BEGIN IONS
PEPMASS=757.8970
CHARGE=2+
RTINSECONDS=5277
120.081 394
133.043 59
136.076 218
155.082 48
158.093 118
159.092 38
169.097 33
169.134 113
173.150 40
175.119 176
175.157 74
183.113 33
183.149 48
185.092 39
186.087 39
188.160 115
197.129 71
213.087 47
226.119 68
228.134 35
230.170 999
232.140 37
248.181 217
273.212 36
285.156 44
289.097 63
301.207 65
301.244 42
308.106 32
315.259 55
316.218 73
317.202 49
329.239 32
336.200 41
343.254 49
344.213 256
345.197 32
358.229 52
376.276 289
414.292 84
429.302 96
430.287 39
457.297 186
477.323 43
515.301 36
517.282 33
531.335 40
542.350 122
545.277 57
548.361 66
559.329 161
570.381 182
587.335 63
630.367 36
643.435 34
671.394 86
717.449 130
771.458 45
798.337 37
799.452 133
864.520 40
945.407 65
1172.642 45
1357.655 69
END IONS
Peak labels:
175.12  y1 +R
232.14  y2 +G
798.34  y6
945.41  y7 +F
344.21  b1 +(tmt)-N
457.30  b2 +L
570.38  b3 +I
717.45  b4 +F
864.52  b5 +F
158.09  y1-NH3
316.22  a1
429.30  a2
120.08  imm F
133.04  imm C(cam)
230.17  tag ion
Proposed peptide: (tmt)-NLIFFC(cam)QMGR
Confidence: 99%
PTMs: a TMT 6/10/11-plex tag on the N-terminus and carbamidomethylation on C6 | Monoisotopic mass: 1513.7737 Da | Precursor error: +3.8 ppm | Source protein: Thiosulfate sulfurtransferase (rhodanese)-like domain containing 1 (Tstd1, E9PY03) | Organism: Mus musculus | Neutral mass: 1513.779 Da

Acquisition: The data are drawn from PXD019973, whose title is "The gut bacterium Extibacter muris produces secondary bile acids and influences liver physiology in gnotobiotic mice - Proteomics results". The analysed material came from Mus musculus. Recorded for this sample: material: liver. The protease here was trypsin. What were the spectra measured on? Q Exactive HF.